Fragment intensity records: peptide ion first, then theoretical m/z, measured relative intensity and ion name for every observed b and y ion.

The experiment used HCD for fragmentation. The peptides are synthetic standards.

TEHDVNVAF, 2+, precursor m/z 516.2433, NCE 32
m/z: 166.086, rel_int: 999, annotation: y1; m/z: 696.295, rel_int: 985, annotation: b6; m/z: 795.363, rel_int: 647, annotation: b7; m/z: 237.123, rel_int: 314, annotation: y2; m/z: 582.252, rel_int: 223, annotation: b5
m/z: 483.183, rel_int: 204, annotation: b4; m/z: 866.400, rel_int: 119, annotation: b8; m/z: 348.651, rel_int: 104, annotation: b6^2+; m/z: 368.156, rel_int: 75, annotation: b3; m/z: 398.185, rel_int: 68, annotation: b7^2+

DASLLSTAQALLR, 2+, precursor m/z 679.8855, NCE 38
m/z: 859.500, rel_int: 999, annotation: y8; m/z: 972.584, rel_int: 490, annotation: y9; m/z: 274.103, rel_int: 470, annotation: b3; m/z: 175.119, rel_int: 349, annotation: y1; m/z: 772.468, rel_int: 266, annotation: y7
m/z: 671.420, rel_int: 254, annotation: y6; m/z: 187.071, rel_int: 250, annotation: b2; m/z: 387.187, rel_int: 89, annotation: b4; m/z: 600.383, rel_int: 85, annotation: y5; m/z: 288.203, rel_int: 82, annotation: y2
m/z: 1085.668, rel_int: 60, annotation: y10; m/z: 472.324, rel_int: 59, annotation: y4; m/z: 401.287, rel_int: 52, annotation: y3

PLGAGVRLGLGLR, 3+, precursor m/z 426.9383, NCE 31
m/z: 534.835, rel_int: 999, annotation: y11^2+; m/z: 591.378, rel_int: 646, annotation: y12^2+; m/z: 175.119, rel_int: 51, annotation: y1; m/z: 211.144, rel_int: 43, annotation: b2; m/z: 506.325, rel_int: 40, annotation: y10^2+
m/z: 470.806, rel_int: 34, annotation: y9^2+; m/z: 515.330, rel_int: 28, annotation: y5; m/z: 628.414, rel_int: 24, annotation: y6; m/z: 268.166, rel_int: 11, annotation: b3; m/z: 345.224, rel_int: 9, annotation: y3
m/z: 458.309, rel_int: 4, annotation: y4; m/z: 442.295, rel_int: 3, annotation: y8^2+; m/z: 288.203, rel_int: 3, annotation: y2; m/z: 392.761, rel_int: 3, annotation: y7^2+; m/z: 339.203, rel_int: 3, annotation: b4
m/z: 326.200, rel_int: 2, annotation: b7^2+; m/z: 396.224, rel_int: 2, annotation: b5; m/z: 991.605, rel_int: 1, annotation: b11; m/z: 496.306, rel_int: 1, annotation: b11^2+; m/z: 258.169, rel_int: 1, annotation: y5^2+
m/z: 495.293, rel_int: 1, annotation: b6; m/z: 411.253, rel_int: 1, annotation: b9^2+; m/z: 467.795, rel_int: 1, annotation: b10^2+; m/z: 552.848, rel_int: 1, annotation: b12^2+; m/z: 784.515, rel_int: 1, annotation: y7
m/z: 651.394, rel_int: 1, annotation: b7

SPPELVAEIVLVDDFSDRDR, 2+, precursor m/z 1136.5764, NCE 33
m/z: 910.401, rel_int: 999, annotation: y7; m/z: 175.119, rel_int: 817, annotation: y1; m/z: 795.374, rel_int: 754, annotation: y6; m/z: 1044.534, rel_int: 711, annotation: y18^2+; m/z: 1035.572, rel_int: 676, annotation: b10
m/z: 936.504, rel_int: 648, annotation: b9; m/z: 446.247, rel_int: 549, annotation: y3; m/z: 623.340, rel_int: 497, annotation: b6; m/z: 823.420, rel_int: 488, annotation: b8; m/z: 524.271, rel_int: 450, annotation: b5
m/z: 185.092, rel_int: 397, annotation: b2; m/z: 931.486, rel_int: 196, annotation: y16^2+; m/z: 1148.656, rel_int: 177, annotation: b11; m/z: 1093.060, rel_int: 150, annotation: y19^2+; m/z: 290.146, rel_int: 136, annotation: y2
m/z: 1247.725, rel_int: 134, annotation: b12; m/z: 694.377, rel_int: 132, annotation: b7; m/z: 1449.733, rel_int: 125, annotation: y12; m/z: 411.187, rel_int: 122, annotation: b4

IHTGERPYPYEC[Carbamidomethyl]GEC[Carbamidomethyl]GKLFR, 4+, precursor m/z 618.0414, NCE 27
m/z: 740.338, rel_int: 999, annotation: y18^3+; m/z: 251.150, rel_int: 354, annotation: b2; m/z: 706.656, rel_int: 164, annotation: y17^3+; m/z: 390.713, rel_int: 77, annotation: y6^2+; m/z: 563.760, rel_int: 67, annotation: y9^2+
m/z: 758.340, rel_int: 56, annotation: y12^2+; m/z: 780.419, rel_int: 47, annotation: y6; m/z: 620.388, rel_int: 43, annotation: y5; m/z: 352.198, rel_int: 39, annotation: b3; m/z: 786.025, rel_int: 36, annotation: y19^3+
m/z: 435.271, rel_int: 33, annotation: y3; m/z: 607.801, rel_int: 32, annotation: b10^2+; m/z: 966.483, rel_int: 31, annotation: y8; m/z: 888.398, rel_int: 29, annotation: y14^2+; m/z: 628.282, rel_int: 24, annotation: y10^2+
m/z: 845.370, rel_int: 22, annotation: b14^2+; m/z: 483.745, rel_int: 18, annotation: y8^2+; m/z: 505.895, rel_int: 18, annotation: y12^3+; m/z: 322.187, rel_int: 18, annotation: y2; m/z: 477.743, rel_int: 17, annotation: b8^2+
m/z: 347.685, rel_int: 15, annotation: b6^2+

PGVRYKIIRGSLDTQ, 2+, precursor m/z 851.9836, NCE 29
m/z: 728.425, rel_int: 999, annotation: b13^2+; m/z: 778.949, rel_int: 63, annotation: b14^2+; m/z: 1293.716, rel_int: 59, annotation: y11; m/z: 147.076, rel_int: 57, annotation: y1; m/z: 410.251, rel_int: 44, annotation: b4
m/z: 1130.653, rel_int: 31, annotation: y10; m/z: 542.343, rel_int: 30, annotation: b9^2+; m/z: 670.912, rel_int: 20, annotation: b12^2+; m/z: 889.474, rel_int: 20, annotation: y8; m/z: 573.314, rel_int: 18, annotation: b5
m/z: 155.081, rel_int: 15, annotation: b2

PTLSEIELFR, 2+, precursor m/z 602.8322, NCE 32
m/z: 893.473, rel_int: 999, annotation: y7; m/z: 1006.557, rel_int: 884, annotation: y8; m/z: 1107.604, rel_int: 582, annotation: y9; m/z: 199.108, rel_int: 494, annotation: b2; m/z: 677.398, rel_int: 305, annotation: y5
m/z: 806.441, rel_int: 254, annotation: y6; m/z: 564.314, rel_int: 197, annotation: y4; m/z: 435.271, rel_int: 125, annotation: y3; m/z: 175.119, rel_int: 97, annotation: y1; m/z: 312.192, rel_int: 63, annotation: b3
m/z: 528.266, rel_int: 58, annotation: b5; m/z: 322.187, rel_int: 54, annotation: y2; m/z: 399.224, rel_int: 48, annotation: b4; m/z: 641.350, rel_int: 14, annotation: b6; m/z: 770.393, rel_int: 13, annotation: b7
m/z: 883.477, rel_int: 7, annotation: b8; m/z: 503.782, rel_int: 4, annotation: y8^2+; m/z: 339.203, rel_int: 4, annotation: y5^2+; m/z: 447.240, rel_int: 2, annotation: y7^2+

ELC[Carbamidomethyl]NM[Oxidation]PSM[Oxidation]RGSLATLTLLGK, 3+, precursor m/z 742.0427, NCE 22
m/z: 780.943, rel_int: 999, annotation: y15^2+; m/z: 911.482, rel_int: 243, annotation: y17^2+; m/z: 991.497, rel_int: 237, annotation: y18^2+; m/z: 816.519, rel_int: 169, annotation: y8; m/z: 745.482, rel_int: 137, annotation: y7
m/z: 854.460, rel_int: 127, annotation: y16^2+; m/z: 664.243, rel_int: 76, annotation: b5; m/z: 243.134, rel_int: 71, annotation: b2; m/z: 204.134, rel_int: 68, annotation: y2; m/z: 615.382, rel_int: 62, annotation: y12^2+
m/z: 929.603, rel_int: 62, annotation: y9; m/z: 644.434, rel_int: 53, annotation: y6; m/z: 403.165, rel_int: 52, annotation: b3; m/z: 147.113, rel_int: 45, annotation: y1; m/z: 531.350, rel_int: 43, annotation: y5
m/z: 732.416, rel_int: 39, annotation: y14^2+; m/z: 740.323, rel_int: 38, annotation: b13^2+; m/z: 688.900, rel_int: 29, annotation: y13^2+; m/z: 1073.656, rel_int: 24, annotation: y11; m/z: 954.455, rel_int: 23, annotation: b17^2+
m/z: 317.218, rel_int: 19, annotation: y3; m/z: 576.236, rel_int: 17, annotation: b9^2+; m/z: 430.302, rel_int: 15, annotation: y4

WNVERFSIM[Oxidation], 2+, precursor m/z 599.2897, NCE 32
m/z: 166.053, rel_int: 999, annotation: y1; m/z: 897.450, rel_int: 831, annotation: y7; m/z: 1011.493, rel_int: 675, annotation: y8; m/z: 798.381, rel_int: 577, annotation: y6; m/z: 301.130, rel_int: 421, annotation: b2
m/z: 1032.526, rel_int: 242, annotation: b8; m/z: 279.137, rel_int: 220, annotation: y2; m/z: 919.442, rel_int: 201, annotation: b7; m/z: 669.339, rel_int: 187, annotation: y5; m/z: 685.342, rel_int: 68, annotation: b5
m/z: 400.198, rel_int: 49, annotation: b3; m/z: 832.410, rel_int: 47, annotation: b6; m/z: 513.238, rel_int: 33, annotation: y4; m/z: 366.169, rel_int: 20, annotation: y3; m/z: 460.225, rel_int: 18, annotation: b7^2+
m/z: 449.229, rel_int: 7, annotation: y7^2+